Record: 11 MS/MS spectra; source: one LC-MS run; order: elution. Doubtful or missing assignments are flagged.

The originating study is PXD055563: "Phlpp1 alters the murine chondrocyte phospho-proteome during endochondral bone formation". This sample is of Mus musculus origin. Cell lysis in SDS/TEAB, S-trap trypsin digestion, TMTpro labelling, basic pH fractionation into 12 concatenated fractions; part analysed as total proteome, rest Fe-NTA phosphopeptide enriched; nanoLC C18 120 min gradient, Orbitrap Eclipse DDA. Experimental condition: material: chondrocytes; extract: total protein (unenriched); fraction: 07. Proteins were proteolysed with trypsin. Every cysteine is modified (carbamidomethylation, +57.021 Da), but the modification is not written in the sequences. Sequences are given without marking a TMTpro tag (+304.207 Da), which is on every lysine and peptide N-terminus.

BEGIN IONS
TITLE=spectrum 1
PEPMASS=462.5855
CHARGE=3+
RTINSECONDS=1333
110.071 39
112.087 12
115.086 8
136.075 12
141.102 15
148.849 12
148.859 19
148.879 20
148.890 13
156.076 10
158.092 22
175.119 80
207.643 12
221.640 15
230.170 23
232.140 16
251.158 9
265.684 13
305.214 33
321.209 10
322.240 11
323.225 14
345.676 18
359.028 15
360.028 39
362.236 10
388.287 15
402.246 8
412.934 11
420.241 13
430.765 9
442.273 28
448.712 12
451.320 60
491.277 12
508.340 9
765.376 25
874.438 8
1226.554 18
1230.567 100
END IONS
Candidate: not identified

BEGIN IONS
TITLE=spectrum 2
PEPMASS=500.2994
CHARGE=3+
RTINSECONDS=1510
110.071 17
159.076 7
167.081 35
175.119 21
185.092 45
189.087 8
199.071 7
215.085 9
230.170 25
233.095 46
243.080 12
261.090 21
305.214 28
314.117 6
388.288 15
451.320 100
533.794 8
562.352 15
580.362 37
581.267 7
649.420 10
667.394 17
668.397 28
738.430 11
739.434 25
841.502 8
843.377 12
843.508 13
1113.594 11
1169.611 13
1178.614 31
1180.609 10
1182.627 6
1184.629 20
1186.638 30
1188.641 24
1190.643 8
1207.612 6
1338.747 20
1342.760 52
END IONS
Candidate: SQSSRPTK
Match confidence: 35%
Other candidates: none close
Annotated peaks: {"tag ion": 305.214, "y(1)": 451.320, "y(3)": 649.420}

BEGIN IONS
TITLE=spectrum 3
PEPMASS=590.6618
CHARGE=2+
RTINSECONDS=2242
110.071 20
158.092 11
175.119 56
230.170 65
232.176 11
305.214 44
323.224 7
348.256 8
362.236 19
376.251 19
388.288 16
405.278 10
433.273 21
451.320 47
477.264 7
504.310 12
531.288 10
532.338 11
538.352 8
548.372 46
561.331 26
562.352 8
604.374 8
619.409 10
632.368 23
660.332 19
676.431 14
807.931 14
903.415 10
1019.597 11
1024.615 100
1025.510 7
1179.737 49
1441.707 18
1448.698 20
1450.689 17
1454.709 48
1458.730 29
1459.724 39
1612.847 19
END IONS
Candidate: unknown

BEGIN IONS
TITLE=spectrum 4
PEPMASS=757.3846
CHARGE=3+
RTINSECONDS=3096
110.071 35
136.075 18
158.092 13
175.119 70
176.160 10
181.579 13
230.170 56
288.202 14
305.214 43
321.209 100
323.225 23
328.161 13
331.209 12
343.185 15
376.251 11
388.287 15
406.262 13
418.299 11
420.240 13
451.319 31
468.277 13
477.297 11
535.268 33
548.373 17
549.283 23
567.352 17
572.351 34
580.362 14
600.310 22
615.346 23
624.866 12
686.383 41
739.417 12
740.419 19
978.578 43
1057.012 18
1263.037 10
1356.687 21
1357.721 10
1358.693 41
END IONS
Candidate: EDAGDDDDKEGAIGVR
Match confidence: 90%
Other candidates: none close
Modified residues: only the fixed ones | Matched intensity: 25% | Taxon: Mus musculus | Residues the ladder does not order: E1-D2, A3-D7, K9-E10, G11-I13, G14-V15
Annotated peaks: {"y(1)-NH3": 158.092, "y(1)": 175.119, "tag ion": 305.214, "y(3)": 331.209, "a(1)": 406.262, "b(2)": 549.283, "y(8)^2+": 567.352, "y(6)": 572.351, "y(9)^2+": 624.866}

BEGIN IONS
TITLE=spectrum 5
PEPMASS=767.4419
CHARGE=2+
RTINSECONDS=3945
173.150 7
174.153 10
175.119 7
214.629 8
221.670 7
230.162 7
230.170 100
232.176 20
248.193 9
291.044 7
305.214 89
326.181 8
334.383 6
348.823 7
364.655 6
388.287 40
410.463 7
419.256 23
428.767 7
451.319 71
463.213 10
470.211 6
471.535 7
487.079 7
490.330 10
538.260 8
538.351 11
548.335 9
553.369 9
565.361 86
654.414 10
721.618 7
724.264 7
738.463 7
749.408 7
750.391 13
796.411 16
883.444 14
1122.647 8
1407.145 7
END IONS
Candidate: NVYDSISK
Match confidence: 80%
Other candidates: none close
Annotated peaks: {"tag ion": 305.214, "b(1)": 419.256, "y(1)": 451.319, "a(2)": 490.330, "y(2)": 538.351, "y(4)": 738.463, "b(4)": 796.411, "b(5)": 883.444}

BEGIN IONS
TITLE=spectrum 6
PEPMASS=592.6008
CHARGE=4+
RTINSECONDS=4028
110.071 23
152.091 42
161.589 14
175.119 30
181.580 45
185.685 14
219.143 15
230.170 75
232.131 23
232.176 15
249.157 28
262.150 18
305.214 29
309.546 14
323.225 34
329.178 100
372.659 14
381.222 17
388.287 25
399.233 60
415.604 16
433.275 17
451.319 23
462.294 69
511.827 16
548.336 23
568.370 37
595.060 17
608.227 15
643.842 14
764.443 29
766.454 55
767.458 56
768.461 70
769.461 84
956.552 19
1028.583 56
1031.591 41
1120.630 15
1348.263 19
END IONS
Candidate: unassigned

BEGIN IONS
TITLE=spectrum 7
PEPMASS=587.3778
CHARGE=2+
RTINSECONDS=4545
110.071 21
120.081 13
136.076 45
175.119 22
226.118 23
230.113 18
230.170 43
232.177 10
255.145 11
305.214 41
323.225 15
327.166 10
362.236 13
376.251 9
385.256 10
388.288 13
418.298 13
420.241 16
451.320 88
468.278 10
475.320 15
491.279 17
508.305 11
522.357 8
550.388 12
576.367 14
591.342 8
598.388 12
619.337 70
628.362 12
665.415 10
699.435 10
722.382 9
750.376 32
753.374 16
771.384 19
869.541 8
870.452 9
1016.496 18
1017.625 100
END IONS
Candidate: unassigned

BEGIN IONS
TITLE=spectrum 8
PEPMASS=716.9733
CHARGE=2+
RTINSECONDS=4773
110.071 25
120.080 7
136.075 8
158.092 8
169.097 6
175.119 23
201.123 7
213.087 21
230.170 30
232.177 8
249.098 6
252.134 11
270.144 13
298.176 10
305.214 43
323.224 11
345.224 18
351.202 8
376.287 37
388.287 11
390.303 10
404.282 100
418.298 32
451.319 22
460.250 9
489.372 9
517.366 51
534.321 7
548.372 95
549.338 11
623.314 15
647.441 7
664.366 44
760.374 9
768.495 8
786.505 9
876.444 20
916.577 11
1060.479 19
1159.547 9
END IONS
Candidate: VIPATVPK
Match confidence: 75%
Other candidates: none close
Annotated peaks: {"int(PA)": 169.097, "int(TV)": 201.123, "int(PAT-H2O)": 252.134, "int(PAT)": 270.144, "int(TVP)": 298.176, "tag ion": 305.214, "a(1)": 376.287, "b(1)": 404.282, "y(1)": 451.319, "a(2)": 489.372, "b(2)": 517.366, "y(2)": 548.372, "y(3)": 647.441, "b(5)-H2O": 768.495, "b(5)": 786.505, "y(6)": 916.577}

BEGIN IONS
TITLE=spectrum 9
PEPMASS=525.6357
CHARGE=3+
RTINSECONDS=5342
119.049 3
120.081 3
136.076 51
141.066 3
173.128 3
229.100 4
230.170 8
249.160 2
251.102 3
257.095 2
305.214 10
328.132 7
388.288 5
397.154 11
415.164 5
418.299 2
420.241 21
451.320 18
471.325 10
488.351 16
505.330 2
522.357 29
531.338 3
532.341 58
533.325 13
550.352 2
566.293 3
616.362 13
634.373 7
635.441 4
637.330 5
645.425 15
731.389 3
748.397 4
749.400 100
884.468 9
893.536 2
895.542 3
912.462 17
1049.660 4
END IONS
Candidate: unidentified

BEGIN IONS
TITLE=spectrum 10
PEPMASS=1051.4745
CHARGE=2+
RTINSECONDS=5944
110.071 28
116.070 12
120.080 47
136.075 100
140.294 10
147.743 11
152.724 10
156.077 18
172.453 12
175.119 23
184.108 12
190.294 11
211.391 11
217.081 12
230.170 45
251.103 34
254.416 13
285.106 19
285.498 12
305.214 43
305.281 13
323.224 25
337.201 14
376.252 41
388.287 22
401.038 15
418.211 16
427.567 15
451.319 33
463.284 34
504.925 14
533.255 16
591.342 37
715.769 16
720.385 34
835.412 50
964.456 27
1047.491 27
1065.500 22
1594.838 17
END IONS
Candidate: ASQEDETYDFTTDYI
Match confidence: 90%
Other candidates: none close
Modified residues: only the fixed ones | Matched intensity: 49% | Taxon: Mus musculus | Residues the ladder does not order: Y8-I15
Annotated peaks: {"imm F": 120.080, "imm Y": 136.075, "int(TD)": 217.081, "tag ion": 305.214, "b(1)": 376.252, "b(2)": 463.284, "b(3)": 591.342, "b(4)": 720.385, "b(5)": 835.412, "b(6)": 964.456, "b(7)-H2O": 1047.491, "b(7)": 1065.500}

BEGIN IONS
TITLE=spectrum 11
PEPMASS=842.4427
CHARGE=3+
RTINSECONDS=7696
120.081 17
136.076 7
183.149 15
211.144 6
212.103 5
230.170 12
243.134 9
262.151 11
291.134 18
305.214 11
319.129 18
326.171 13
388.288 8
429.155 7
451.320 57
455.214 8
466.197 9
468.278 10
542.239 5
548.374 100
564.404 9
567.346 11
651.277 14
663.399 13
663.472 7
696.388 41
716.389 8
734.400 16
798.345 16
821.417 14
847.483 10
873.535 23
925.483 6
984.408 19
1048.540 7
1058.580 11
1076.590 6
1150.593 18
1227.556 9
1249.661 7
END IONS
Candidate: unknown